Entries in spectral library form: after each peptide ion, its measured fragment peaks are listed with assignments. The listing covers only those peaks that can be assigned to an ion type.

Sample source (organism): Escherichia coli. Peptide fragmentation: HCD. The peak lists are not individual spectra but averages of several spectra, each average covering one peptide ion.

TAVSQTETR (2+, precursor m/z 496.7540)
- mass=101.072;height=10 imm(Q)
- mass=102.055;height=3 imm(E)
- mass=112.088;height=3 imm(R-NH3)
- mass=143.118;height=5 int(AV-CO)
- mass=145.098;height=60 a(2)
- mass=155.082;height=5 b(2)-H2O
- mass=158.093;height=3 y(1)-NH3
- mass=159.113;height=4 int(VS-CO)
- mass=171.113;height=3 int(AV)
- mass=173.093;height=76 b(2)
- mass=175.120;height=16 y(1)
- mass=187.108;height=8 int(VS)
- mass=188.103;height=8 int(SQ-CO)
- mass=198.088;height=3 int(SQ-H2O)
- mass=216.099;height=11 int(SQ)
- mass=259.141;height=3 y(2)-NH3
- mass=272.161;height=4 b(3)
- mass=276.167;height=18 y(2)
- mass=308.657;height=4 y(5)-H2O^2
- mass=405.210;height=6 y(3)
- mass=506.258;height=17 y(4)
- mass=617.293;height=3 y(5)-NH3
- mass=634.317;height=18 y(5)
- mass=703.339;height=6 y(6)-H2O
- mass=704.328;height=4 y(6)-NH3
- mass=721.349;height=100 y(6)
- mass=802.408;height=3 y(7)-H2O
- mass=820.418;height=61 y(7)
- mass=891.456;height=6 y(8)
Conf.: almost certain